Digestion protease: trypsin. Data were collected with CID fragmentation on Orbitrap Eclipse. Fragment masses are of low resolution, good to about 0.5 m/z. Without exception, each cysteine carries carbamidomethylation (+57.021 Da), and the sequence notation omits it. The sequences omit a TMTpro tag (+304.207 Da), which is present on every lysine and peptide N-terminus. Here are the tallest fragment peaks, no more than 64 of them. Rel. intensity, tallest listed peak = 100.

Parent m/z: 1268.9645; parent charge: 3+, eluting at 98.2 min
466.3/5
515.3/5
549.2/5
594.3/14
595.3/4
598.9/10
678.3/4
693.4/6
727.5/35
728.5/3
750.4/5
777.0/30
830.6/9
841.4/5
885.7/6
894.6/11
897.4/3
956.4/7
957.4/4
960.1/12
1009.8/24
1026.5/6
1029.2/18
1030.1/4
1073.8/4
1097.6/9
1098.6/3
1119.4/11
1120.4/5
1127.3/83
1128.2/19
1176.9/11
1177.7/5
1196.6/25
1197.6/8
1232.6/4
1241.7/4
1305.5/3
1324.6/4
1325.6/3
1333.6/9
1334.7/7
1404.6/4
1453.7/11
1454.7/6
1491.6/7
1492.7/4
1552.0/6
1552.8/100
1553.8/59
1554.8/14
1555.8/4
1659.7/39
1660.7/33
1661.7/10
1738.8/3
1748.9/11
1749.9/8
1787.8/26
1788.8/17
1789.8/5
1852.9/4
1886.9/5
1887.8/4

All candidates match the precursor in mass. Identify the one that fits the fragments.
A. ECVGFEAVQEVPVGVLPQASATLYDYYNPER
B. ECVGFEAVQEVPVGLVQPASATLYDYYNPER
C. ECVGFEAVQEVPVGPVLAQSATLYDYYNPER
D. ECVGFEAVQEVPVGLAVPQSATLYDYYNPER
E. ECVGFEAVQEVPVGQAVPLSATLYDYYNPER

Select B (ECVGFEAVQEVPVGLVQPASATLYDYYNPER).

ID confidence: 0.99
Annotation: 515.3 = y4; 678.3 = y5; 841.4 = y6; 956.4 = y7; 1119.4 = y8; 1232.6 = y9; 1333.6 = y10; 1404.6 = y11; 1491.6 = y12; 1659.7 = y14; 830.6 = y14^2; 1787.8 = y15; 894.6 = y15^2; 1886.9 = y16; 1029.2 = y18^2; 1127.3 = y20^2; 1176.9 = y21^2; 594.3 = b2; 693.4 = b3; 750.4 = b4; 897.4 = b5; 1026.5 = b6; 1097.6 = b7; 1196.6 = b8; 598.9 = b8^2; 1324.6 = b9; 1453.7 = b10; 727.5 = b10^2; 1552.8 = b11; 777.0 = b11^2; 1748.9 = b13; 960.1 = b15^2; 1009.8 = b16^2; 595.3 = b2 iso1; 957.4 = y7 iso1; 1098.6 = b7 iso1; 1120.4 = y8 iso1; 1197.6 = b8 iso1; 1325.6 = b9 iso1; 1492.7 = y12 iso1; 1553.8 = b11 iso1; 1660.7 = y14 iso1; 1749.9 = b13 iso1; 1788.8 = y15 iso1; 1887.8 = y16 iso1